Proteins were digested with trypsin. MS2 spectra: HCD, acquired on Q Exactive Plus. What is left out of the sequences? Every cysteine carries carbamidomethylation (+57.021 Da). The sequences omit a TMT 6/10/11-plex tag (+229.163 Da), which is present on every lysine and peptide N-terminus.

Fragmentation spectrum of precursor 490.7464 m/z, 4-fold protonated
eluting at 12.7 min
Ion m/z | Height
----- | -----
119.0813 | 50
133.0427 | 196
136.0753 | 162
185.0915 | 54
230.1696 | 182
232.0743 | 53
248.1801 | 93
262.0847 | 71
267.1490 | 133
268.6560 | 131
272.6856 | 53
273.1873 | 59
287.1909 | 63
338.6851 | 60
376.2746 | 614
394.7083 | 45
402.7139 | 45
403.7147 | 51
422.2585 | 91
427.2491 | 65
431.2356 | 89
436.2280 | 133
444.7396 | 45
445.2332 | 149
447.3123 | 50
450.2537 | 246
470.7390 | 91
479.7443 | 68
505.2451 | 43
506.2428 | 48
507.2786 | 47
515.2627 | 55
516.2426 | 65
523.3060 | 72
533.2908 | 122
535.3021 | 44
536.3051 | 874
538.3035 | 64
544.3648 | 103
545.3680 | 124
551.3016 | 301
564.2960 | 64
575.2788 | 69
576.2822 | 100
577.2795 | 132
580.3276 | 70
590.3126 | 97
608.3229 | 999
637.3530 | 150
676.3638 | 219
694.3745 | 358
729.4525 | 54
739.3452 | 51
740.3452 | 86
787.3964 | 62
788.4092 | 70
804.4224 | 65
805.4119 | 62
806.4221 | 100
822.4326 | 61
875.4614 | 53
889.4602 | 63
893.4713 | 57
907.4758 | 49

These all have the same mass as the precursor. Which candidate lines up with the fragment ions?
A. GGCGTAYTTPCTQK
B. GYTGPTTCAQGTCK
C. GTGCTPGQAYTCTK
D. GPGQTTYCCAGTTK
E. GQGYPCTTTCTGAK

Which one? B, GYTGPTTCAQGTCK.

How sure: very strong
Fragment assignments:
608.3229 b4
536.3051 y2
376.2746 y1
694.3745 y4
551.3016 b3
450.2537 b2
676.3638 y4-H2O
133.0427 imm(C(cam))
230.1696 intact tag
136.0753 imm(Y)
637.3530 y3
268.6560 y2 2+
533.2908 b3-H2O
806.4221 b6
590.3126 b4-H2O
422.2585 a2
523.3060 a3
262.0847 int TC
580.3276 a4
788.4092 b6-H2O
804.4224 y5-H2O
889.4602 b7-H2O
287.1909 b1
805.4119 y5-NH3
822.4326 y5
338.6851 y4-H2O 2+
893.4713 y6
875.4614 y6-H2O
232.0743 int CA
907.4758 b7
402.7139 y5-H2O 2+